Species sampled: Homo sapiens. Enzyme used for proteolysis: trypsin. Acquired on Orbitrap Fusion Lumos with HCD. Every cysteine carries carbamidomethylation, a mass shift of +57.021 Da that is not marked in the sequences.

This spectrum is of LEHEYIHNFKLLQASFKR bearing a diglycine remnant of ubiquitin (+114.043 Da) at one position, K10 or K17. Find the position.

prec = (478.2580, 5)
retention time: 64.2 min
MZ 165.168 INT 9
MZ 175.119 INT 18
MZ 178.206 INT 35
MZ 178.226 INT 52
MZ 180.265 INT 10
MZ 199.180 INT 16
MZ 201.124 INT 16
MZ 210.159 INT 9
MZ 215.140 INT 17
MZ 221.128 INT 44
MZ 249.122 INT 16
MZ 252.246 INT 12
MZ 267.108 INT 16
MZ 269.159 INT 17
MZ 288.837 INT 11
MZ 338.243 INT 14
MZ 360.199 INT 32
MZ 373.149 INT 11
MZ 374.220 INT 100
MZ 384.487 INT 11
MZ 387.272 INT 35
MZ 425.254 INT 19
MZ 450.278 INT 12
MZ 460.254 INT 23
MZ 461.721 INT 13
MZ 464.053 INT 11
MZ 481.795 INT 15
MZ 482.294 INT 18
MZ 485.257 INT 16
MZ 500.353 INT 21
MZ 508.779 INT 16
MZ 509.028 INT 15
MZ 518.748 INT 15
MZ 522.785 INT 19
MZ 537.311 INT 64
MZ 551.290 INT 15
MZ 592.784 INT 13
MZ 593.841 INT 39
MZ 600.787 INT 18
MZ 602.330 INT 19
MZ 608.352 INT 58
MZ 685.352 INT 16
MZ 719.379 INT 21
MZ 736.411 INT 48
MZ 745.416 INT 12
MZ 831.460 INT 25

The modification is located at K10, i.e. LEHEYIHNFK[+114.0429]LLQASFKR. Evidence: y4 at 537.311, y5 at 608.352 and y6 at 736.411. Fits K10. Does not fit K17.

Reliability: near certain
Labelled peaks: 175.119 y1; 450.278 y3; 537.311 y4; 269.159 y4 2+; 608.352 y5; 736.411 y6; 425.254 y7 2+; 481.795 y8 2+; 461.721 b7 2+; 518.748 b8 2+; 551.290 b12 3+; 719.379 y6-NH3; 360.199 y6-NH3 2+; 215.140 a2; 482.294 y8 2+ isotope